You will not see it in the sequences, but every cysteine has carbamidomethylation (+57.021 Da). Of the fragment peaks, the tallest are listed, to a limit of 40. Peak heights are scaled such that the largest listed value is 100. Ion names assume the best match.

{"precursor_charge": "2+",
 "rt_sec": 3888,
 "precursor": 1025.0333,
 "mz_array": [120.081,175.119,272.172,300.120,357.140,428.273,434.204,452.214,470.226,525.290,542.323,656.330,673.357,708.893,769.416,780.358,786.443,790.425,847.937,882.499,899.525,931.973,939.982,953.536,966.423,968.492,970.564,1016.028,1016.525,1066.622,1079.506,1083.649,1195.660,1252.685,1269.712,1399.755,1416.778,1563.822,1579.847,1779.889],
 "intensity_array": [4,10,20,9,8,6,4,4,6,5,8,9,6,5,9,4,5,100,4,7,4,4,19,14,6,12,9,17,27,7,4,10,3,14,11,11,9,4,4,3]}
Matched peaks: 790.43 -> y13^2, 1016.53 -> precursor-17^2, 272.17 -> y2, 939.98 -> y16^2, 1016.03 -> precursor-18^2, 1252.69 -> y11-17, 953.54 -> y8-17, 968.49 -> y17^2, 1269.71 -> y11, 1399.76 -> y12-17, 1083.65 -> y9, 175.12 -> y1, 970.56 -> y8, 1416.78 -> y12, 300.12 -> int PSD, 769.42 -> y6-17, 656.33 -> y5-17, 357.14 -> int GPSD, 1066.62 -> y9-17, 882.50 -> y7-17, 673.36 -> y5, 470.23 -> b5, 966.42 -> b9, 428.27 -> y3, 525.29 -> y4-17, 786.44 -> y6, 708.89 -> y12^2, 452.21 -> b5-18, 120.08 -> imm F, 1079.51 -> b10, 847.94 -> y14^2, 780.36 -> b7, 899.53 -> y7, 1579.85 -> y13, 1195.66 -> y10-17
Potential peptides:
1. LGPSDYFGEIALLMNRPR | very strong
Elemental formula: C92H145N25O26S
Precursor mass error: +0.3 ppm
Matched intensity: 95%
Backbone bonds with an ion: 14 of 17
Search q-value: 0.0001
Measured neutral mass: 2048.052 Da

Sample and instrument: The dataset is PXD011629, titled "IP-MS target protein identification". Peptides were produced with trypsin as the protease. The spectra were recorded with HCD fragmentation.